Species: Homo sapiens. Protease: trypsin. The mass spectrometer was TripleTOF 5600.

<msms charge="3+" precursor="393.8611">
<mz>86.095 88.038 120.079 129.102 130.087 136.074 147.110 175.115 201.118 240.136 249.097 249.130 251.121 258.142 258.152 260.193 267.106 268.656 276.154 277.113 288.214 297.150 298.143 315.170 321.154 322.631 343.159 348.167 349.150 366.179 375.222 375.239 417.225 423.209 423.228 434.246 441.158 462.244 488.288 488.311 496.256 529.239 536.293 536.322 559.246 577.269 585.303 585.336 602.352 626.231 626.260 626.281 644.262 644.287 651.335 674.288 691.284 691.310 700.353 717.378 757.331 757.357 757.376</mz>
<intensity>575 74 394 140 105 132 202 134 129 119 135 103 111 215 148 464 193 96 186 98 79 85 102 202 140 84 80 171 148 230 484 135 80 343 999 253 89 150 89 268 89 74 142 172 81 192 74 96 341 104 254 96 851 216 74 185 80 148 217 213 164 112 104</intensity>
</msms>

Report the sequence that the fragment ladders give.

The neutral mass calculated from the precursor m/z 393.8611 and charge 3+ is 1178.561 Da.

The y ladder begins at 19.018 (water plus a proton) and is read from the C-terminus:
y1 147.110: +128.092 = K
y2 276.154: +129.044 = E
y3 423.228: +147.074 = F
y5 651.335: +228.107 = a gap that fits D + L/I, or E + V, or M + P (order open)
From the last y ion up to MH+: 528.23 = a gap, not read here

b ladder from the N-terminus, baseline proton = 1.007:
b2 267.106: +266.099 = a gap that fits E + H (order open)
b3 366.179: +99.073 = V
b4 529.239: +163.060 = Y
b5 644.262: +115.023 = D
b6 757.357: +113.095 = L/I
Delta mass, final b ion to full peptide (MH+ minus water): 404.20 = a gap, not read here

These steps get as far as [266.099]VYDLFEK, leaving the gaps open. Read L as L or I.

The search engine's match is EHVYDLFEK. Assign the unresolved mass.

The gap of 266.099 is EH, calculated 266.102.
Its calculated mass is 1178.561 Da, and the precursor gives 1178.561.

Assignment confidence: 0.99
Annotation:
423.23: y3
644.26: b5
86.10: immonium L/I
120.08: immonium F
626.26: b5-H2O
366.18: b3
258.14: y2-H2O
147.11: y1
267.11: b2
276.15: y2
348.17: b3-H2O
129.10: y1-H2O
249.10: b2-H2O
136.07: immonium Y
757.36: b6
130.09: y1-NH3
268.66: y4++
322.63: b5++
88.04: immonium D
529.24: b4
651.34: y5